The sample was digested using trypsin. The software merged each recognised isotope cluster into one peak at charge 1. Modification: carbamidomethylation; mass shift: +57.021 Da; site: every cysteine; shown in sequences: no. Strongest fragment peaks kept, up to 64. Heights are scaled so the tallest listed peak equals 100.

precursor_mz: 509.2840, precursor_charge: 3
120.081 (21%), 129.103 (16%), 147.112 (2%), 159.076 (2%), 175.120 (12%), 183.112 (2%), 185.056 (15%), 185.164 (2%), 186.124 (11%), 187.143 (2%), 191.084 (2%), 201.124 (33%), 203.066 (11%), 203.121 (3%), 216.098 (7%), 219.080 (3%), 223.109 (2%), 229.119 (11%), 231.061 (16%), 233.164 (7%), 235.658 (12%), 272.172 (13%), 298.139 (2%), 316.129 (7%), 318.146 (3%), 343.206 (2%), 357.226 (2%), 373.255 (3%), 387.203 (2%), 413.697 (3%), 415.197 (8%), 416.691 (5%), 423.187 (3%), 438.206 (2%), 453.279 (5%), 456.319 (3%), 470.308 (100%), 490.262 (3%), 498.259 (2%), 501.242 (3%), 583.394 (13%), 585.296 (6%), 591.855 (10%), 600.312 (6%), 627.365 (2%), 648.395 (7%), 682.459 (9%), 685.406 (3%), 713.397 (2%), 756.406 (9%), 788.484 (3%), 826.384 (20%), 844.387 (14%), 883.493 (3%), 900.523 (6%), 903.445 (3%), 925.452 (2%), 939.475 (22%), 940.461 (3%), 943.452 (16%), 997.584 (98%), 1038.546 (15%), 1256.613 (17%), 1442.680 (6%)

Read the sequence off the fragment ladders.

Precursor neutral mass is 1524.830 Da (m/z 509.2840, charge state 3+).

y ions: C-terminus first, starting mass water plus a proton (19.018):
y1 175.120: +156.102 = R
y3 373.255: +198.135 = perhaps V + V
y4 470.308: +97.053 = P
y5 583.394: +113.086 = L/I
y6 682.459: +99.065 = V
y 900.523: +218.064 = a gap, perhaps A + M(+15.99), or M + S
y 997.584: +97.061 = P
Last y ion to MH+: 528.25 = a gap (residues unknown)

b series, N-terminal residue first, counted from a proton (1.007):
b2 231.061: +230.054 = perhaps D + D
b 844.387: +613.326 = a gap (residues unknown)
b 943.452: +99.065 = V

The complement of y 997.584 lies 298.20 from b 231.061: a gap (residues unknown)

These singly charged ions give only part of the sequence: (230.054 Da)(298.20 Da)P(218.064 Da)VLP(198.135 Da)R. Leu and Ile weigh the same, so both are written L.

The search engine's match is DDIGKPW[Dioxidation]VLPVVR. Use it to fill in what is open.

The gap of 230.054 is DD, calculated 230.054.
The gap of 298.20 is IGK, calculated 298.200.
The gap of 218.064 is W[Dioxidation], calculated 218.069.
The gap of 198.135 is VV, calculated 198.137.
Its calculated mass is 1524.830 Da, and the precursor gives 1524.830.

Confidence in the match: probable, 90%
Identified fragments: 470.308 -> y4+ | 997.584 -> y8+ | 201.124 -> int. DI-CO | 826.384 -> b7-H2O+ | 231.061 -> b2+ | 943.452 -> b8+ | 844.387 -> b7+ | 583.394 -> y5+ | 235.658 -> y4++ | 175.120 -> y1+ | 203.066 -> a2+ | 229.119 -> int. DI | 186.124 -> int. GK | 591.855 -> y10++ | 682.459 -> y6+ | 415.197 -> int. PW[Dioxidation]V | 648.395 -> y11++ | 316.129 -> int. PW[Dioxidation] | 900.523 -> y7+ | 453.279 -> y4-NH3+ | 373.255 -> y3+ | 413.697 -> b7-H2O++ | 501.242 -> int. GKPW[Dioxidation] | 883.493 -> y7-NH3+ | 318.146 -> int. W[Dioxidation]V | 925.452 -> b8-H2O+